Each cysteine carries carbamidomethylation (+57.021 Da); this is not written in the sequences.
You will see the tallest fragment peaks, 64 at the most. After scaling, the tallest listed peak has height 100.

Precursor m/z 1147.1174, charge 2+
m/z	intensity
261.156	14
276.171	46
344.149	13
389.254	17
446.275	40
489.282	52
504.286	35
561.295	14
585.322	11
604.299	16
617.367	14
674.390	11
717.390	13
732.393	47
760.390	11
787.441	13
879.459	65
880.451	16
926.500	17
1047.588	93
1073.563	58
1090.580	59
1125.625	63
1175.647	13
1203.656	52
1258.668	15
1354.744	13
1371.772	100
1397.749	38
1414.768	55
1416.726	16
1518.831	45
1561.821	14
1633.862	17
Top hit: FKLDLDFPNLPYLLDGK[Carbamyl]NK, probability 85%; something unlisted, probability 15%
Elemental formula: C108H165N25O30; Monoisotopic mass: 2292.2154 Da; Mass error: +2.1 ppm; Intensity explained: 54%; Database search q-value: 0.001; Source protein: Glutathione S-transferase Mu 3 (GSTM3, P21266); Taxon: Homo sapiens; Observed mass: 2292.220 Da
Ions assigned: {"261.156": "y2", "276.171": "b2", "389.254": "b3", "489.282": "y4", "504.286": "b4", "604.299": "y5", "617.367": "b5", "717.390": "y6", "732.393": "b6", "879.459": "b7", "1073.563": "y18++", "1090.580": "y9", "1175.647": "a10", "1203.656": "b10", "1397.749": "y12-NH3", "1414.768": "y12", "1561.821": "y13"}

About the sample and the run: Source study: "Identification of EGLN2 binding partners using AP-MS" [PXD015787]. Sample from Homo sapiens. Experimental condition: material: cell lysate GST pull-down; extract: GST affinity purification, tryptic peptides. Protease: trypsin. Spectra were recorded on Q Exactive using HCD fragmentation.